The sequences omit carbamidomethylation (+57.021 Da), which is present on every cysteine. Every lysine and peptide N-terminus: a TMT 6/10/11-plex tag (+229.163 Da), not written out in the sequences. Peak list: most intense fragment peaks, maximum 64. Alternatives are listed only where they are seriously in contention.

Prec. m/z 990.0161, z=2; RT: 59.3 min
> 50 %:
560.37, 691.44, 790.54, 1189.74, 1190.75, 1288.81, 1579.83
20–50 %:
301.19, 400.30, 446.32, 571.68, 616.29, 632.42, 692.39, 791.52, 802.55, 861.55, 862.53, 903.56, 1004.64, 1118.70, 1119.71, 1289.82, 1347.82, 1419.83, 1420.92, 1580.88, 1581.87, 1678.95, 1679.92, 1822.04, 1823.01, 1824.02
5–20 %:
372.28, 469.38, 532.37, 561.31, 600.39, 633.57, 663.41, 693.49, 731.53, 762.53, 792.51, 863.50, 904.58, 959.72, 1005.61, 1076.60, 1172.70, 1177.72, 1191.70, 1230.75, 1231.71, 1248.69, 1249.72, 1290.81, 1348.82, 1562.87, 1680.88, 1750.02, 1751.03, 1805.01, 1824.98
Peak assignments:
| m/z | ion |
|---|---|
| 301.19 | b1 |
| 372.28 | a2 |
| 400.30 | b2 |
| 446.32 | y4 |
| 532.37 | a3 |
| 560.37 | b3 |
| 561.31 | b3 isotope |
| 632.42 | y6 |
| 633.57 | y6 isotope |
| 663.41 | a4 |
| 691.44 | b4 |
| 692.39 | b4 isotope |
| 731.53 | y7 |
| 762.53 | a5 |
| 790.54 | b5 |
| 791.52 | b5 isotope |
| 802.55 | y8 |
| 861.55 | b6 |
| 862.53 | b6 isotope |
| 903.56 | y9 |
| 904.58 | y9 isotope |
| 1004.64 | y10 |
| 1005.61 | y10 isotope |
| 1076.60 | b8 |
| 1118.70 | y11 |
| 1119.71 | y11 isotope |
| 1172.70 | y12-NH3 |
| 1177.72 | b9 |
| 1189.74 | y12 |
| 1190.75 | y12 isotope |
| 1230.75 | b10-H2O |
| 1248.69 | b10 |
| 1249.72 | b10 isotope |
| 1288.81 | y13 |
| 1289.82 | y13 isotope |
| 1347.82 | b11 |
| 1348.82 | b11 isotope |
| 1419.83 | y14 |
| 1420.92 | y14 isotope |
| 1562.87 | y15-NH3 |
| 1579.83 | y15 |
| 1580.88 | y15 isotope |
| 1678.95 | y16 |
| 1679.92 | y16 isotope |
| 1805.01 | b16 |
Plausible peptides:
  AVCMVANTTAVGEALSR | 0.99
Formula: C79[13C]4H144N23[15N]O27S2
Monoisotopic mass: 1978.0179 Da
Error: -0.1 ppm
Explained intensity: 80%
Bonds covered: 13 of 16
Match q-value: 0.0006
Neutral mass: 1978.018 Da
Order not fixed by the main ion series: G12-E13, A14-S16

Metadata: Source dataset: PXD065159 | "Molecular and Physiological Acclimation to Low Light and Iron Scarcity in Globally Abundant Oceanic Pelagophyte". The sample is from Pelagomonas calceolata. The study examines how the marine pelagophyte Pelagomonas calceolata acclimates to combined iron and light limitation. Cultures grown at high or low light and iron replete, deplete, or iron-resupplied were sampled at day and night for TMT-labelled proteomics, pooled into five TMT 10-plex sets with internal reference channels and fractionated by high-pH chromatography. Sample details: strain: CCMP1756; material: cells; medium: Aquil synthetic seawater; mixed conditions: iron replete, deplete and resupply at high and low light, day and night, plus pooled reference; fraction: 4. For digestion, trypsin was used. The instrument in this experiment was LTQ Orbitrap Velos; ions were fragmented by CID. Expect fragment mass errors of up to 0.5 m/z.